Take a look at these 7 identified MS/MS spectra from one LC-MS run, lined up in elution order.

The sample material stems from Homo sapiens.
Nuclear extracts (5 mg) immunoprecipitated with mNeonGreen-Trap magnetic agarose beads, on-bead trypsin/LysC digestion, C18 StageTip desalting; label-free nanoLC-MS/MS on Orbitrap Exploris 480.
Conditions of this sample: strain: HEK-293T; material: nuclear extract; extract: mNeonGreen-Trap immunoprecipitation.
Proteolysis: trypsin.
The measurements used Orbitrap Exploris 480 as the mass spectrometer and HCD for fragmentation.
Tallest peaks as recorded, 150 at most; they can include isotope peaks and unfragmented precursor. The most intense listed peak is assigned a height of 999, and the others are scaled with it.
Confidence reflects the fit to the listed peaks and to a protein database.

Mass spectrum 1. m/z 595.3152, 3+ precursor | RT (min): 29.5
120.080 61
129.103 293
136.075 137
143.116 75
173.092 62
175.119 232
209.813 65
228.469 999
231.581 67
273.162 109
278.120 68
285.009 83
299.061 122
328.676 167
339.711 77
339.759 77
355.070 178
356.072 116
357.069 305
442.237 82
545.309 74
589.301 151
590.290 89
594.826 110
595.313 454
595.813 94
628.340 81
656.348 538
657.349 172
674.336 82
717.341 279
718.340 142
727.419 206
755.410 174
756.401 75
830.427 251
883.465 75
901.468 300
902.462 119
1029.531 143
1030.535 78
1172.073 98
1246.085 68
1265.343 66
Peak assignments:
175.119,y1 +R
717.341,y5
830.427,y6 +L
901.468,y7 +A
1029.531,y8 +Q
656.348,b6
328.676,b6²⁺
755.410,b7 +V
883.465,b8 +Q
442.237,b8²⁺
727.419,a7
589.301,prec-H2O³⁺
595.313,prec³⁺
136.075,Imm-Y
657.349,b6 M+1
718.340,y5 M+1
1030.535,y8 M+1
Candidate sequences:
#1 QRVSGQVQALQNHYR, probability 90%
Modifications: none | Monoisotopic mass: 1782.9238 Da | Protein: DNA-directed RNA polymerase, mitochondrial (POLRMT, O00411) | Position in protein: 517-531 | Organism: Homo sapiens | Residues whose order the peaks leave open: Q1-Q6, Q11-Y14

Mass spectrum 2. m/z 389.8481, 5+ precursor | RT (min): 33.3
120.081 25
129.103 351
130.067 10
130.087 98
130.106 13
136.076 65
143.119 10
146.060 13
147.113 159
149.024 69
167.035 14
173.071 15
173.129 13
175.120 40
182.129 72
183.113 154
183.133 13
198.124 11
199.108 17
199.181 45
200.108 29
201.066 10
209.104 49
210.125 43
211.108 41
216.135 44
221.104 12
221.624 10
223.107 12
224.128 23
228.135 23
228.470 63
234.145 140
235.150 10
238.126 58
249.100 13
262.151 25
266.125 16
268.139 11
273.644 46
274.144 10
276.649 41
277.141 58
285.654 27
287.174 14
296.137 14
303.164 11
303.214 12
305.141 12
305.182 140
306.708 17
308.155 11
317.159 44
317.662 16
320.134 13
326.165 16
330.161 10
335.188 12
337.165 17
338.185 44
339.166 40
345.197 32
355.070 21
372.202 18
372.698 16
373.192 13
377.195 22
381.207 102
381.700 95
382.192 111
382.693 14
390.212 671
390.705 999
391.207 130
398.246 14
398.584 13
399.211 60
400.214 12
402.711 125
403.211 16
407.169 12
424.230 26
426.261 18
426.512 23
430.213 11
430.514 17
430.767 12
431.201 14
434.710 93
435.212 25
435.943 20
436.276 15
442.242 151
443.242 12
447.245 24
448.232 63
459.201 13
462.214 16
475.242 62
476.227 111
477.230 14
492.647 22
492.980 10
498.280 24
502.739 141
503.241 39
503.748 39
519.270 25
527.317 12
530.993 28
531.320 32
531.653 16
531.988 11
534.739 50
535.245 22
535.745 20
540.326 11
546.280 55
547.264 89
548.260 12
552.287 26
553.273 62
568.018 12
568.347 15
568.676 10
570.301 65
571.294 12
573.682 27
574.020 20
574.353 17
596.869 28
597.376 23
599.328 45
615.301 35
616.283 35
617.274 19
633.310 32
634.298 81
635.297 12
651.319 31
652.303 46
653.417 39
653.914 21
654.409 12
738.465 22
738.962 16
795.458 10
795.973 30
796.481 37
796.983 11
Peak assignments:
175.120,y1 +R
262.151,y2 +S
399.211,y3 +H
200.108,y3²⁺
498.280,y4 +V
599.328,y5 +T
795.458,y7 +PV
540.326,y9²⁺ +RK
596.869,y10²⁺ +I
398.246,y10³⁺
653.417,y11²⁺ +I
435.943,y11³⁺
738.465,y13²⁺ +GL
492.647,y13³⁺
795.973,y14²⁺ +D
530.993,y14³⁺
573.682,y15³⁺ +K
527.317,b5
531.320,y9-H2O²⁺
199.181,a2
398.584,y10³⁺ M+1
400.214,y3 M+1
436.276,y11³⁺ M+1
492.980,y13³⁺ M+1
574.020,y15³⁺ M+1
574.353,y15³⁺ M+2
597.376,y10²⁺ M+1
653.914,y11²⁺ M+1
738.962,y13²⁺ M+1
796.481,y14²⁺ M+1
796.983,y14²⁺ M+2
Candidate sequences:
#1 LIKDGLIIRKPVTVHSR, probability 90%
Modifications: none | Monoisotopic mass: 1944.1996 Da | Protein: Large ribosomal subunit protein eL19 (RPL19, P84098) | Position in protein: 44-60 | Organism: Homo sapiens | Residues whose order the peaks leave open: R9-K10, P11-V12

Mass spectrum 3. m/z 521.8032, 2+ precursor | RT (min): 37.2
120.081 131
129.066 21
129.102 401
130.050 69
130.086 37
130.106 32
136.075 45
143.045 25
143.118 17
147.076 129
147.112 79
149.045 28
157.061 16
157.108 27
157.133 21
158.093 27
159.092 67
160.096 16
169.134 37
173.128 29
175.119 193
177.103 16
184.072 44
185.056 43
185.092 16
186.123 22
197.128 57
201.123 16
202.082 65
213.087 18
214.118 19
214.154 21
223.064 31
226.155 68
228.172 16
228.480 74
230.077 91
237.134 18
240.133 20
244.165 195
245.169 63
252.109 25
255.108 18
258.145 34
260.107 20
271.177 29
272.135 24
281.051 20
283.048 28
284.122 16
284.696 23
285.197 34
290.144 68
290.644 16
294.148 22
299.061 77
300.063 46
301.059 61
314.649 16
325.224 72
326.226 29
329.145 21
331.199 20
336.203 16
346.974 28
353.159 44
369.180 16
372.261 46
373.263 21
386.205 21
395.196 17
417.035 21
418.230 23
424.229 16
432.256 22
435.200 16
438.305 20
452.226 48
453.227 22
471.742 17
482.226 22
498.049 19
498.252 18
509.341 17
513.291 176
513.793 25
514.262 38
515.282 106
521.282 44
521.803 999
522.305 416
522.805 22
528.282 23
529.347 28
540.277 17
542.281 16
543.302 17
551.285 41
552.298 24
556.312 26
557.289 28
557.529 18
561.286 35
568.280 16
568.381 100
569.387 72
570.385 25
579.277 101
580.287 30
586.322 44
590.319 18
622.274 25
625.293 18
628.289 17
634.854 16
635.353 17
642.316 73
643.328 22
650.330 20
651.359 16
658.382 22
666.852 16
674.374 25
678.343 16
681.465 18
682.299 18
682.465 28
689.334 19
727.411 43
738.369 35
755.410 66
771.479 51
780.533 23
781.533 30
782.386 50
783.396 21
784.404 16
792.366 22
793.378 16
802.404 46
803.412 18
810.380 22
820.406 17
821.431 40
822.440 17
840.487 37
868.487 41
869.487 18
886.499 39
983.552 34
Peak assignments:
175.119,y1 +R
529.347,y4 +QII
658.382,y5 +E
771.479,y6 +I
886.499,y7 +D
272.135,b2 +RD
514.262,b4 +IE
642.316,b5 +Q
755.410,b6 +I
868.487,b7 +I
157.108,y1-H2O
158.093,y1-NH3
271.177,y2-NH3
255.108,b2-NH3
625.293,b5-NH3
738.369,b6-NH3
727.411,a6
840.487,a7
513.291,prec-NH3²⁺
521.803,prec²⁺
513.793,prec-NH3²⁺ M+1
522.305,prec²⁺ M+1
522.805,prec²⁺ M+2
869.487,b7 M+1
Candidate sequences:
#1 RDIEQIIR, probability 99%
Modifications: none | Monoisotopic mass: 1041.5931 Da | Protein: NF-kappa-B-repressing factor (NKRF, O15226) | Position in protein: 604-611 | Organism: Homo sapiens | Residues whose order the peaks leave open: none
Further peaks fit a co-eluting peptide: NDVTNHVVLPVKPK [z=3] - y1 147.112, b2 230.077, y2 244.165, b3 329.145, y3 372.261, y5 568.381, y6 681.465, y7 780.533

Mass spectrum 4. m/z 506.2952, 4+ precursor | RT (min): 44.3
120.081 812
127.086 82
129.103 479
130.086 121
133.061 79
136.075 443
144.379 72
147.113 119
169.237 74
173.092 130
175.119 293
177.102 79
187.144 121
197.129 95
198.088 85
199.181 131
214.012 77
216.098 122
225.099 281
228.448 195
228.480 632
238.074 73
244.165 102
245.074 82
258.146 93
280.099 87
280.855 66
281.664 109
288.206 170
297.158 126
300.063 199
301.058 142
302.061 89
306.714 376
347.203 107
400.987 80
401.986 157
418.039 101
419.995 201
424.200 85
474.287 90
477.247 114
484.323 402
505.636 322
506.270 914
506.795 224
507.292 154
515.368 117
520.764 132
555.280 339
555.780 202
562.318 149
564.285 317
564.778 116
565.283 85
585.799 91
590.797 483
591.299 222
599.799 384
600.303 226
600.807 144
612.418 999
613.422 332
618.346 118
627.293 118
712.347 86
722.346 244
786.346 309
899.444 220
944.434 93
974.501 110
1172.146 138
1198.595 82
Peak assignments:
147.113,y1 +K
515.368,y4 +VLR
612.418,y5 +P
306.714,y5²⁺
225.099,b2 +SH
477.247,b9²⁺
520.764,b10²⁺ +S
564.285,b11²⁺ +S
1198.595,b12 +A
599.799,b12²⁺
129.103,y1-H2O
130.086,y1-NH3
555.280,b11-H2O²⁺
590.797,b12-H2O²⁺
258.146,SAV internal
120.081,Imm-F
555.780,b11-H2O²⁺ M+1
591.299,b12-H2O²⁺ M+1
600.303,b12²⁺ M+1
600.807,b12²⁺ M+2
613.422,y5 M+1
Candidate sequences:
#1 SHFTRPAGVSSAVIPVLRK, probability 90%
Modifications: none | Monoisotopic mass: 2021.1534 Da | Protein: Nucleolar pre-ribosomal-associated protein 1 (URB1, O60287) | Position in protein: 1282-1300 | Organism: Homo sapiens | Residues whose order the peaks leave open: S1-H2, F3-V9, V13-I14, V16-R18

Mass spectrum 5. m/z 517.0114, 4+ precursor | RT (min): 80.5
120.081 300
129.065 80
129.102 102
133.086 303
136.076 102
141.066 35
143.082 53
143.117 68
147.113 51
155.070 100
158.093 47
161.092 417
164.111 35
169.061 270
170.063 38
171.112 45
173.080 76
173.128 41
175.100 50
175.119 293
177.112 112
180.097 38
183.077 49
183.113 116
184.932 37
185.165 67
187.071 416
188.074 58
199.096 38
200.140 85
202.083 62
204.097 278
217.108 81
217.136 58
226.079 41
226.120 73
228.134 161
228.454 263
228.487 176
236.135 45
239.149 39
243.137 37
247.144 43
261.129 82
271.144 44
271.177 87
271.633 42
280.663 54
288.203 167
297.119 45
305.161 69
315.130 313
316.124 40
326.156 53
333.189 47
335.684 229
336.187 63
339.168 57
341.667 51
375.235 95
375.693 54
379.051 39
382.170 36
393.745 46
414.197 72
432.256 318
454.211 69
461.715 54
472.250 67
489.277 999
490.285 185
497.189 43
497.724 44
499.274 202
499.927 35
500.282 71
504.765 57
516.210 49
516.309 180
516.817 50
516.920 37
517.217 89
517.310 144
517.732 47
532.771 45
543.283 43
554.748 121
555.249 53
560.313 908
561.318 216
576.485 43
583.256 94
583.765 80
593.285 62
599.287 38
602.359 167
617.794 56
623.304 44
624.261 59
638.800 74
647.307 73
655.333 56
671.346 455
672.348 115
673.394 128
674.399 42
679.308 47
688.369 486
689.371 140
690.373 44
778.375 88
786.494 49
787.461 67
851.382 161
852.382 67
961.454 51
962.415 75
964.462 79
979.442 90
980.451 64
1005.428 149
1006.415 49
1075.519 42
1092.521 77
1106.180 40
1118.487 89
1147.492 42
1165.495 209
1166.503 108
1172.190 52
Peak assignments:
175.119,y1 +R
288.203,y2 +L
375.235,y3 +S
489.277,y4 +N
560.313,y5 +A
280.663,y5²⁺
688.369,y7 +AG
158.093,y1-NH3
271.177,y2-NH3
472.250,y4-NH3
236.135,y4-H2O²⁺
543.283,y5-NH3
671.346,y7-NH3
335.684,y7-H2O²⁺
297.119,b3-NH3
120.081,Imm-F
336.187,y7-H2O²⁺ M+1
561.318,y5 M+1
672.348,y7-NH3 M+1
689.371,y7 M+1
690.373,y7 M+2
Candidate sequences:
#1 QQGFDRNM[Oxidation]LGTLAGANSLR, probability 90%
Modifications: oxidation on M8 | Monoisotopic mass: 2064.0171 Da | Protein: Plakophilin-1 (PKP1, Q13835) | Position in protein: 723-741 | Organism: Homo sapiens | Residues whose order the peaks leave open: Q1-L12, A13-G14

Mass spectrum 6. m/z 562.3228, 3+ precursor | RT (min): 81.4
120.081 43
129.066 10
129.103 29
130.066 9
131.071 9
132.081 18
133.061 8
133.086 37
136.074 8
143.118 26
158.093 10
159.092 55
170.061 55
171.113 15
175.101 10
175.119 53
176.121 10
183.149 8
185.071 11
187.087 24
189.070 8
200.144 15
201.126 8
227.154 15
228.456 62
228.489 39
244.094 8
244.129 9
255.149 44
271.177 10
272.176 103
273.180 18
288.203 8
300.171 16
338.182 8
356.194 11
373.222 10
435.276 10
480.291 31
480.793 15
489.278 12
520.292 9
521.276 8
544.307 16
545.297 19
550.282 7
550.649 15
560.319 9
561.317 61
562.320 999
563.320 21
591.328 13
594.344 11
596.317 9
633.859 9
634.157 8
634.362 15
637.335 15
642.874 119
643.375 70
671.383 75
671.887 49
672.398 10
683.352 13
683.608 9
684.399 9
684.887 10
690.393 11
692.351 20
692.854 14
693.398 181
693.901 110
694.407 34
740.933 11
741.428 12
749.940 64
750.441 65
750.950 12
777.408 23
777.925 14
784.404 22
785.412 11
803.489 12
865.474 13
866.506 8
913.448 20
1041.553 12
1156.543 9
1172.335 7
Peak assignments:
175.119,y1 +R
373.222,y3 +PT
520.292,y4 +F
591.328,y5 +A
690.393,y6 +V
803.489,y7 +L
480.291,y8²⁺ +R
594.344,y10²⁺ +LD
642.874,y11²⁺ +P
693.398,y12²⁺ +T
749.940,y13²⁺ +I
300.171,b2 +WI
158.093,y1-NH3
356.194,y3-NH3
633.859,y11-H2O²⁺
634.362,y11-NH3²⁺
684.399,y12-H2O²⁺
684.887,y12-NH3²⁺
740.933,y13-H2O²⁺
741.428,y13-NH3²⁺
489.278,b8-H2O²⁺
272.176,a2
562.320,prec³⁺
143.118,VA-CO internal
171.113,VA internal
120.081,Imm-F
159.092,Imm-W
176.121,y1 M+1
273.180,a2 M+1
480.793,y8²⁺ M+1
643.375,y11²⁺ M+1
693.901,y12²⁺ M+1
694.407,y12²⁺ M+2
750.441,y13²⁺ M+1
Candidate sequences:
#1 WITPLDRLVAFPTR, probability 99%
Modifications: none | Monoisotopic mass: 1683.9461 Da | Protein: Guided entry of tail-anchored proteins factor 1 (GET1, O00258) | Position in protein: 135-148 | Organism: Homo sapiens | Residues whose order the peaks leave open: L5-D6, P12-T13

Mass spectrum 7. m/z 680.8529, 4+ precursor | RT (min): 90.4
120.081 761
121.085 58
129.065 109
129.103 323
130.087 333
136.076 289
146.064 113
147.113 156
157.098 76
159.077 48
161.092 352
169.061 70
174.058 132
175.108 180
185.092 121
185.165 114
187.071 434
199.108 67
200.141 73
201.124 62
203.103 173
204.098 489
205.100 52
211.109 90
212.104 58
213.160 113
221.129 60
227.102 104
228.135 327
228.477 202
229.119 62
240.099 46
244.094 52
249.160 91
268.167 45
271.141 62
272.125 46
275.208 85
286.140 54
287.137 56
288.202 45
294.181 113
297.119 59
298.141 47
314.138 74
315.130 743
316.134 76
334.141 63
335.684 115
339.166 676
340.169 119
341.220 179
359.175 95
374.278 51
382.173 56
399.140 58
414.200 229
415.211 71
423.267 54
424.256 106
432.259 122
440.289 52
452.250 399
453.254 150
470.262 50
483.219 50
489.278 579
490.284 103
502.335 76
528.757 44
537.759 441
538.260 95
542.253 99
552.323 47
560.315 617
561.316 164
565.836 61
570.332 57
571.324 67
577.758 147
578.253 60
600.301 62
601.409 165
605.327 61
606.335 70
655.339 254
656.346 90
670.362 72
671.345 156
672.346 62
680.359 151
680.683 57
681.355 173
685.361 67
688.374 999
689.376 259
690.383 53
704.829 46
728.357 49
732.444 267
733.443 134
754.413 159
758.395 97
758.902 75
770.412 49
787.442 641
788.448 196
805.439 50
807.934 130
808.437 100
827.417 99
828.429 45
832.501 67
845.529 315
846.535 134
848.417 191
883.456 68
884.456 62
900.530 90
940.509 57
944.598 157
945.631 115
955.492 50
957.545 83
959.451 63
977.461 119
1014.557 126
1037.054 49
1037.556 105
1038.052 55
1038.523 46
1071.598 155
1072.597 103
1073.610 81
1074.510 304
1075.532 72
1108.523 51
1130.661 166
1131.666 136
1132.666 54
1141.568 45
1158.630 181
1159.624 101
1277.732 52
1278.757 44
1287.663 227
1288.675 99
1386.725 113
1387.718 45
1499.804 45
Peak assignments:
147.113,y1 +K
275.208,y2 +K
374.278,y3 +V
502.335,y4 +Q
601.409,y5 +V
732.444,y6 +M
845.529,y7 +L
423.267,y7²⁺
944.598,y8 +V
1130.661,y10 +GE
565.836,y10²⁺
1277.732,y11 +F
489.278,y13³⁺ +ST
754.413,y19³⁺
203.103,b2 +TT
1108.523,b9
1287.663,b22²⁺
129.103,y1-H2O
130.087,y1-NH3
185.092,b2-H2O
314.138,b3-H2O
175.108,a2
286.140,GEV internal
334.141,FGE internal
359.175,MVQ internal
120.081,Imm-F
136.076,Imm-Y
121.085,Imm-F M+1
733.443,y6 M+1
846.535,y7 M+1
1131.666,y10 M+1
1132.666,y10 M+2
Candidate sequences:
#1 TTEQDLKEYFSTFGEVLMVQVKK, probability 99%
Modifications: none | Monoisotopic mass: 2719.3779 Da | Protein: TAR DNA-binding protein 43 (TARDBP, Q13148) | Position in protein: 115-137 | Organism: Homo sapiens | Residues whose order the peaks leave open: E3-Q4, D5-Y9, S11-T12, G14-E15